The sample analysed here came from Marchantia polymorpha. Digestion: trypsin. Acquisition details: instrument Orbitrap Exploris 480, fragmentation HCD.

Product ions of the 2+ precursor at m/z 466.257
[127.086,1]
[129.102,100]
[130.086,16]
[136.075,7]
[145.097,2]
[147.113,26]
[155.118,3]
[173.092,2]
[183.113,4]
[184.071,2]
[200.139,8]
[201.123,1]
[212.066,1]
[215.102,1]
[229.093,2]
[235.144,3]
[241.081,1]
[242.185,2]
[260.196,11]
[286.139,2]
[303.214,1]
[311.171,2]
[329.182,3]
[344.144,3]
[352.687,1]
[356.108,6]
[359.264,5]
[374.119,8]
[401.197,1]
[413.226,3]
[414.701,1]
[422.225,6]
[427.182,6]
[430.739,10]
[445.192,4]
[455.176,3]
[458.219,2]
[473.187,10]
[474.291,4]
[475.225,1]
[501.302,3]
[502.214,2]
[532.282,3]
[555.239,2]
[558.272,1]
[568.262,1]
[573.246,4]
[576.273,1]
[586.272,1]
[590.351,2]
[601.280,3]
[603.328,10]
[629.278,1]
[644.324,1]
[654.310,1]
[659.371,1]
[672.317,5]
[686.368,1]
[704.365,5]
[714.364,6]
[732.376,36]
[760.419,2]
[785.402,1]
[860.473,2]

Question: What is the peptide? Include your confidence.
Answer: AKEEDVIK [0.99]

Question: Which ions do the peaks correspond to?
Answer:
ion	m/z
y1	147.113
y2	260.196
y3	359.264
y4	474.291
y5	603.328
y6	732.376
y7	860.473
y7++	430.739
b2	200.139
b3	329.182
b4	458.219
b5	573.246
b6	672.317
b7	785.402
y1-H2O	129.102
y1-NH3	130.086
y2-H2O	242.185
y6-H2O	714.364
y7-NH3++	422.225
b2-NH3	183.113
b3-H2O	311.171
b5-H2O	555.239
b6-H2O	654.310
a6	644.324
DV internal	215.102
EDV internal	344.144
EED-H2O internal	356.108
EED internal	374.119
EEDV internal	473.187
KEED internal	502.214

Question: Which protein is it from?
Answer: GST N-terminal domain-containing protein (AXG93_2884s1010, A0A176WL13), residues 273 to 280.

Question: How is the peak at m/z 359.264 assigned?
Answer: Ion: y3. m/z: 359.264. Corresponds to the last 3 residues (VIK), charge 1+.